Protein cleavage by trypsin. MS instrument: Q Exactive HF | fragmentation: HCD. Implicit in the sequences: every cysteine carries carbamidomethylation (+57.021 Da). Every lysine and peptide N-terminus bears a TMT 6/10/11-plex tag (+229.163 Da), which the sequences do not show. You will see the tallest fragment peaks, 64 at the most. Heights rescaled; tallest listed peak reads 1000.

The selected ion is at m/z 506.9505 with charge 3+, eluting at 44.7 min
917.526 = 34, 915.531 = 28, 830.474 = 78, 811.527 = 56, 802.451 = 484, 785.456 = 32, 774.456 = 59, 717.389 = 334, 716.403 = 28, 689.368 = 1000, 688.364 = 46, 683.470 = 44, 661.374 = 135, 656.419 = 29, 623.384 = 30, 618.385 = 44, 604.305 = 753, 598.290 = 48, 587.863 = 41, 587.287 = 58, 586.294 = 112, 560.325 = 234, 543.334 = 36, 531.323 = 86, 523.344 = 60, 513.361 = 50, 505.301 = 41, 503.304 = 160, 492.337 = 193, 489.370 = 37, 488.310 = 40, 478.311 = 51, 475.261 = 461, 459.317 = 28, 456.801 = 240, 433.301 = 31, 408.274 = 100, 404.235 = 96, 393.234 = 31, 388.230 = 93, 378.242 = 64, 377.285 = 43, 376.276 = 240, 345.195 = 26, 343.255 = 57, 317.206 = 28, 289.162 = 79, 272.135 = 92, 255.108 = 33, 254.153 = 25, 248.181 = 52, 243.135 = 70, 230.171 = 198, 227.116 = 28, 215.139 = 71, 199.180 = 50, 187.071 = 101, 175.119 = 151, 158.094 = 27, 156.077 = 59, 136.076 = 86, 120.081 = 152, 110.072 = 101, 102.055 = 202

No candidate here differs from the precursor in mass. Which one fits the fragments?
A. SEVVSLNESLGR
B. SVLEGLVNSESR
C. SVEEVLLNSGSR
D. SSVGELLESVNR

D
Number of matched b and y ions: 2 for A, 2 for B, 2 for C and 14 for D.

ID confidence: very strong
Ions assigned:
- 102.055: Imm-E
- 158.094: y1-NH3
- 175.119: y1
- 187.071: GE internal
- 215.139: EL-CO internal
- 230.171: tag ion
- 243.135: EL internal
- 272.135: y2-NH3
- 289.162: y2
- 317.206: b1
- 388.230: y3
- 404.235: b2
- 475.261: y4
- 503.304: b3
- 560.325: b4
- 586.294: y5-H2O
- 604.305: y5
- 661.374: a5
- 689.368: b5
- 717.389: y6
- 774.456: a6
- 802.451: b6
- 830.474: y7
- 915.531: b7